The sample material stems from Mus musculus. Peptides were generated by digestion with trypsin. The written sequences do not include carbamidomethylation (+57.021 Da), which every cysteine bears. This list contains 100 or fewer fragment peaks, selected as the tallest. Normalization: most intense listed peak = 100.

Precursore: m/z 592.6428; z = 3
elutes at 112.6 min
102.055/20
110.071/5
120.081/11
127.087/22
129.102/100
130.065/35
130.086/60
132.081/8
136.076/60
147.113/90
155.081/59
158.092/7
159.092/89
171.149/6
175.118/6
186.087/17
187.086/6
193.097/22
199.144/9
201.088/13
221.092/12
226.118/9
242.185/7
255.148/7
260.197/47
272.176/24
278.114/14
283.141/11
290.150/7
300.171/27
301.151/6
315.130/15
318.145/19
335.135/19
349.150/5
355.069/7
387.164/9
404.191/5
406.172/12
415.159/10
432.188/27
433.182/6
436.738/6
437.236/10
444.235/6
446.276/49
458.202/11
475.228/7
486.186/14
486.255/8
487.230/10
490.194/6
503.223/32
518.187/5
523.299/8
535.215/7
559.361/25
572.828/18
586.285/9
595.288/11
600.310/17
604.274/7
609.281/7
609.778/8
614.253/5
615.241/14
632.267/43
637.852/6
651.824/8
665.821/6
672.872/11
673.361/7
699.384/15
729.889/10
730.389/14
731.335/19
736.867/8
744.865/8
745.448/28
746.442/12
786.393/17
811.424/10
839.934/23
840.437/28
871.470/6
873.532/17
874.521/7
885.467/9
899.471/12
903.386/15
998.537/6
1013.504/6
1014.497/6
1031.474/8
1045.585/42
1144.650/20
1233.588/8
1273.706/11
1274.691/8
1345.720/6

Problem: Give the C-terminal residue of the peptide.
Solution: Lysine, symbol K.

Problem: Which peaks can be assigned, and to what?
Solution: 147.113: y1 +K, 260.197: y2 +L, 446.276: y3 +W, 559.361: y4 +I, 745.448: y5 +W, 873.532: y6 +K, 1045.585: y8 +GD, 523.299: y8^2+, 1144.650: y9 +V, 572.828: y9^2+, 1273.706: y10 +E, 672.872: y11^2+ +A, 729.889: y12^2+ +N, 811.424: y13^2+ +Y, 839.934: y14^2+ +G, 155.081: b2 +PG, 318.145: b3 +Y, 432.188: b4 +N, 503.223: b5 +A, 632.267: b6 +E, 731.335: b7 +V, 903.386: b9 +GD, 1031.474: b10 +K, 609.281: b11^2+ +W, 665.821: b12^2+ +I, 129.102: y1-H2O, 130.086: y1-NH3, 242.185: y2-H2O, 415.159: b4-NH3, 614.253: b6-H2O, 615.241: b6-NH3, 127.087: a2, 290.150: a3, 404.191: a4, 475.228: a5, 604.274: a6, 158.092: NA-CO internal, 186.087: NA internal, 193.097: GY-CO internal, 201.088: AE internal, 221.092: GY internal, 272.176: WI-CO internal, 278.114: YN internal, 300.171: WI internal, 301.151: GDK internal, 315.130: NAE internal, 335.135: GYN internal, 349.150: YNA internal, 406.172: GYNA internal, 487.230: GDKW internal, 102.055: imm. E, 136.076: imm. Y, 159.092: imm. W, 609.778: b11^2+ 13C, 730.389: y12^2+ 13C, 840.437: y14^2+ 13C

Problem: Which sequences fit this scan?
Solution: PGYNAEVGDKWIWLK
Assignment confidence: 99%

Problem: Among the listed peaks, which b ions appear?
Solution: b2, b3, b4, b5, b6, b7, b9, b10, b11 and b12.

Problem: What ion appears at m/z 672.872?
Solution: The signal at m/z 672.872 is annotated y11^2+: the last 11 residues (AEVGDKWIWLK), charge 2+.

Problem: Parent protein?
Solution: NADH dehydrogenase [ubiquinone] 1 alpha subcomplex subunit 10, mitochondrial (Ndufa10, Q99LC3), residues 341 to 355.